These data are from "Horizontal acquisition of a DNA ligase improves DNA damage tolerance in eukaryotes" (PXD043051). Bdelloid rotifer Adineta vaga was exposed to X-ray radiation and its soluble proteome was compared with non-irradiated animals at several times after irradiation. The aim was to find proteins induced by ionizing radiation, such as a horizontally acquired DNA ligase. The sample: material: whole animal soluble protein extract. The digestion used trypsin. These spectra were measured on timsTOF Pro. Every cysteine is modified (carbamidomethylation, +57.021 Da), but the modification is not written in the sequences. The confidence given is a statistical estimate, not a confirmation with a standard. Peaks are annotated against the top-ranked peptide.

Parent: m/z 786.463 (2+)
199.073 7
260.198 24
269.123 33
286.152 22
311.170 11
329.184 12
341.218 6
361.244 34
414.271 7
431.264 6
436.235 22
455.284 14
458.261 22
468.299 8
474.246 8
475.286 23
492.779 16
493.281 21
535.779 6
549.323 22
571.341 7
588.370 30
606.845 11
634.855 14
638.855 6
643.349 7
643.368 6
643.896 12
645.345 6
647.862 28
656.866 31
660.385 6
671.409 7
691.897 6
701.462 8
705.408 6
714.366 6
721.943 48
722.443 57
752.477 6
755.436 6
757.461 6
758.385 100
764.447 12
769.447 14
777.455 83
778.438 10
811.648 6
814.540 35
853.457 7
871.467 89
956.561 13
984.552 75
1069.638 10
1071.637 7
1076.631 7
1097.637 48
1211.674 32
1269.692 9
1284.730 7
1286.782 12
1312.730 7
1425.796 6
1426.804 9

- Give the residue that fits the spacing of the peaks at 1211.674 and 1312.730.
  That is a gap of 101.056, so it matches threonine (T) (residue mass 101.048).

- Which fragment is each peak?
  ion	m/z
y2 +LK	260.198
y3 +T	361.244
y4 +N	475.286
y5 +L	588.370
y6 +L	701.462
y7 +L	814.540
y9 +FD	1076.631
y11 +PI	1286.782
y11(2+)	643.896
y12(2+) +R	721.943
b2 +ER	286.152
b5 +PIF	643.349
b6 +D	758.385
b7 +L	871.467
b7(2+)	436.235
b8 +L	984.552
b8(2+)	492.779
b9 +L	1097.637
b9(2+)	549.323
b10 +N	1211.674
b11 +T	1312.730
b11(2+)	656.866
b12 +L	1425.796
y4-NH3	458.261
y5-NH3	571.341
b2-NH3	269.123
b7-H2O	853.457
b11-H2O(2+)	647.862
a8	956.561
a9	1069.638
a11	1284.730
precursor-H2O(2+)	777.455
internal LNT-H2O	311.170
internal LNT	329.184
internal LLN	341.218
internal DLLL	455.284
y12(2+) isotope	722.443
b12 isotope	1426.804

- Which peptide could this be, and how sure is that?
  * ERPIFDLLLNTLK | secure, 99%

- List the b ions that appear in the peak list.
  b2, b5, b6, b7, b8, b9, b10, b11 and b12.

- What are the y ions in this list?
  y2, y3, y4, y5, y6, y7, y9, y11 and y12.

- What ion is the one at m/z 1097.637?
  m/z 1097.637 represents b9, namely the first 9 residues (ERPIFDLLL), charge 1+.

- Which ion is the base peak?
  What appears at m/z 758.385 is b6, namely the first 6 residues (ERPIFD), charge 1+.